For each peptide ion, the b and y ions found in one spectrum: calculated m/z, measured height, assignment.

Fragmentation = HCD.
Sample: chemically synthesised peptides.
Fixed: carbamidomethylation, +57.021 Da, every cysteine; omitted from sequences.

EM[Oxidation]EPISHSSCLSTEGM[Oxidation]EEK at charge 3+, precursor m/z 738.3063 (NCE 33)
• 147.113 → 178 y1
• 203.103 → 29 y3^2+
• 276.155 → 177 y2
• 277.085 → 466 b2
• 405.198 → 114 y3
• 406.128 → 143 b3
• 420.176 → 32 y7^2+
• 552.233 → 39 y4
• 587.729 → 47 b10^2+
• 609.255 → 589 y5
• 644.271 → 29 b11^2+
• 738.311 → 770 b13^2+
• 755.811 → 143 y13^2+
• 799.327 → 276 y14^2+
• 839.345 → 632 y7
• 840.356 → 224 b7
• 904.396 → 608 y16^2+
• 926.377 → 999 y8
• 927.388 → 409 b8
• 968.917 → 82 y17^2+
• 1014.420 → 31 b9
• 1039.461 → 202 y9
• 1174.450 → 41 b10
• 1199.492 → 98 y10
• 1286.524 → 87 y11
• 1287.534 → 41 b11
• 1373.556 → 114 y12
• 1374.566 → 46 b12

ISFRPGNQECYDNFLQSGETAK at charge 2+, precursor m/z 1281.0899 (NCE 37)
• 147.113 → 603 y1
• 201.123 → 118 b2
• 218.150 → 545 y2
• 319.198 → 719 y3
• 448.240 → 171 y4
• 504.293 → 760 b4
• 505.262 → 603 y5
• 592.294 → 999 y6
• 720.352 → 214 y7
• 734.320 → 292 b12^2+
• 772.410 → 269 b7
• 791.341 → 233 b13^2+
• 833.436 → 283 y8
• 864.875 → 537 b14^2+
• 900.469 → 157 b8
• 980.505 → 107 y9
• 1029.511 → 450 b9
• 1094.548 → 126 y10
• 1189.542 → 210 b10
• 1352.605 → 187 b11
• 1467.632 → 954 b12
• 1581.675 → 324 b13
• 1728.744 → 198 b14
• 1841.828 → 140 b15
• 1969.886 → 138 b16

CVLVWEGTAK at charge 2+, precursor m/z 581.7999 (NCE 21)
• 147.113 → 15 y1
• 218.150 → 11 y2
• 260.106 → 699 b2
• 319.198 → 14 y3
• 373.190 → 431 b3
• 376.219 → 68 y4
• 452.250 → 23 y8^2+
• 472.259 → 229 b4
• 505.262 → 560 y5
• 691.341 → 593 y6
• 787.381 → 23 b6
• 790.409 → 489 y7
• 903.493 → 999 y8
• 1002.562 → 18 y9
• 1016.487 → 6 b9

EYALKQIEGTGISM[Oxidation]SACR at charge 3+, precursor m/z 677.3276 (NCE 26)
• 175.119 → 34 y1
• 247.113 → 27 y4^2+
• 293.113 → 45 b2
• 320.631 → 20 y5^2+
• 335.150 → 44 y2
• 364.147 → 400 y6^2+
• 364.150 → 400 b3
• 406.187 → 75 y3
• 420.689 → 41 y7^2+
• 449.199 → 36 y8^2+
• 493.219 → 253 y4
• 528.234 → 42 y10^2+
• 640.254 → 228 y5
• 727.286 → 999 y6
• 733.388 → 42 b6
• 769.382 → 26 b14^2+
• 777.374 → 83 y14^2+
• 833.916 → 40 y15^2+
• 840.370 → 92 y7
• 846.472 → 34 b7
• 869.435 → 204 y16^2+
• 897.392 → 222 y8
• 975.515 → 76 b8
• 998.439 → 30 y9
• 1032.536 → 29 b9
• 1055.461 → 96 y10
• 1133.584 → 29 b10
• 1190.605 → 138 b11
• 1303.689 → 33 b12

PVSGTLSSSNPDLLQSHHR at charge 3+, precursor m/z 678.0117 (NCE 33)
• 175.119 → 507 y1
• 197.128 → 772 b2
• 225.122 → 47 y3^2+
• 284.160 → 339 b3
• 312.178 → 479 y2
• 332.667 → 29 y5^2+
• 341.182 → 232 b4
• 389.209 → 78 y6^2+
• 442.230 → 146 b5
• 445.751 → 155 y7^2+
• 449.237 → 269 y3
• 536.269 → 592 y4
• 551.791 → 499 y9^2+
• 555.314 → 105 b6
• 608.813 → 90 y10^2+
• 642.346 → 66 b7
• 652.329 → 101 y11^2+
• 664.327 → 772 y5
• 695.845 → 165 y12^2+
• 729.378 → 51 b8
• 739.361 → 308 y13^2+
• 777.411 → 592 y6
• 795.903 → 222 y14^2+
• 816.410 → 41 b9
• 846.427 → 106 y15^2+
• 874.937 → 147 y16^2+
• 890.495 → 461 y7
• 918.453 → 634 y17^2+
• 930.453 → 145 b10
• 967.988 → 87 y18^2+
• 1005.522 → 156 y8
• 1102.575 → 999 y9
• 1142.532 → 101 b12
• 1216.618 → 165 y10
• 1303.650 → 160 y11
• 1390.682 → 137 y12
• 1477.714 → 170 y13

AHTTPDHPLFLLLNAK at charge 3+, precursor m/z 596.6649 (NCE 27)
• 147.113 → 85 y1
• 209.103 → 999 b2
• 218.150 → 80 y2
• 310.151 → 133 b3
• 332.193 → 94 y3
• 380.672 → 180 b7^2+
• 409.760 → 4 y7^2+
• 411.199 → 51 b4
• 429.199 → 37 b8^2+
• 445.277 → 88 y4
• 466.302 → 2 y8^2+
• 485.741 → 97 b9^2+
• 514.829 → 496 y9^2+
• 558.361 → 96 y5
• 559.275 → 60 b10^2+
• 583.358 → 86 y10^2+
• 615.817 → 84 b11^2+
• 623.278 → 81 b6
• 640.872 → 10 y11^2+
• 671.445 → 102 y6
• 689.398 → 245 y12^2+
• 728.901 → 20 b13^2+
• 739.922 → 138 y13^2+
• 760.337 → 125 b7
• 785.922 → 16 b14^2+
• 790.446 → 385 y14^2+
• 818.513 → 223 y7
• 821.441 → 8 b15^2+
• 858.975 → 6 y15^2+
• 931.598 → 59 y8
• 970.474 → 2 b9
• 1028.650 → 156 y9
• 1117.542 → 4 b10
• 1165.709 → 9 y10
• 1230.627 → 5 b11
• 1280.736 → 3 y11
• 1343.711 → 4 b12
• 1377.789 → 14 y12

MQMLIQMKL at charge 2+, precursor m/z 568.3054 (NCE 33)
• 132.102 → 116 y1
• 260.106 → 999 b2
• 260.197 → 319 y2
• 391.147 → 253 b3
• 391.237 → 246 y3
• 504.231 → 131 b4
• 519.296 → 239 y4
• 617.315 → 177 b5
• 632.380 → 250 y5
• 745.464 → 212 y6
• 876.505 → 573 y7
• 1004.563 → 107 y8

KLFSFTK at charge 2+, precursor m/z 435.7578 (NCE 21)
• 147.113 → 134 y1
• 242.186 → 106 b2
• 248.160 → 76 y2
• 371.710 → 11 y6^2+
• 389.255 → 28 b3
• 395.229 → 33 y3
• 476.287 → 11 b4
• 482.261 → 128 y4
• 623.355 → 48 b5
• 629.329 → 919 y5
• 724.403 → 138 b6
• 742.413 → 999 y6

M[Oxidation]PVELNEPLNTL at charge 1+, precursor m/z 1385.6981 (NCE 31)
• 245.095 → 166 b2
• 344.164 → 318 b3
• 347.193 → 65 y3
• 473.206 → 443 b4
• 557.329 → 999 y5
• 586.291 → 307 b5
• 686.372 → 104 y6
• 700.333 → 239 b6
• 829.376 → 710 b7
• 1042.542 → 53 y9

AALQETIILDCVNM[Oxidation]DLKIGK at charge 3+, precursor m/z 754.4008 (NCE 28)
• 143.081 → 171 b2
• 147.113 → 52 y1
• 204.134 → 213 y2
• 256.166 → 222 b3
• 317.218 → 165 y3
• 384.224 → 103 b4
• 445.313 → 91 y4
• 467.755 → 39 y8^2+
• 513.267 → 57 b5
• 517.289 → 13 y9^2+
• 558.397 → 79 y5
• 597.305 → 103 y10^2+
• 614.314 → 57 b6
• 654.818 → 165 y11^2+
• 673.424 → 14 y6
• 711.360 → 304 y12^2+
• 727.398 → 44 b7
• 767.902 → 587 y13^2+
• 820.460 → 16 y7
• 824.444 → 265 y14^2+
• 840.483 → 17 b8
• 874.968 → 619 y15^2+
• 934.503 → 149 y8
• 939.489 → 999 y16^2+
• 1003.518 → 527 y17^2+
• 1033.571 → 47 y9
• 1060.061 → 207 y18^2+
• 1193.602 → 170 y10
• 1308.629 → 105 y11
• 1421.713 → 90 y12
• 1534.797 → 15 y13

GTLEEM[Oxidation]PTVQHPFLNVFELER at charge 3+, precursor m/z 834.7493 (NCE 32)
• 159.076 → 67 b2
• 175.119 → 110 y1
• 272.160 → 42 b3
• 304.162 → 28 y2
• 401.203 → 44 b4
• 417.246 → 75 y3
• 530.246 → 40 b5
• 546.288 → 43 y4
• 632.340 → 82 y10^2+
• 693.357 → 155 y5
• 700.870 → 76 y11^2+
• 764.899 → 18 y12^2+
• 792.425 → 50 y6
• 814.433 → 51 y13^2+
• 864.957 → 39 y14^2+
• 906.468 → 151 y7
• 913.483 → 539 y15^2+
• 987.001 → 84 y16^2+
• 1019.552 → 169 y8
• 1043.501 → 31 b18^2+
• 1051.522 → 85 y17^2+
• 1116.044 → 75 y18^2+
• 1166.620 → 101 y9
• 1263.673 → 999 y10
• 1400.732 → 202 y11
• 1528.791 → 74 y12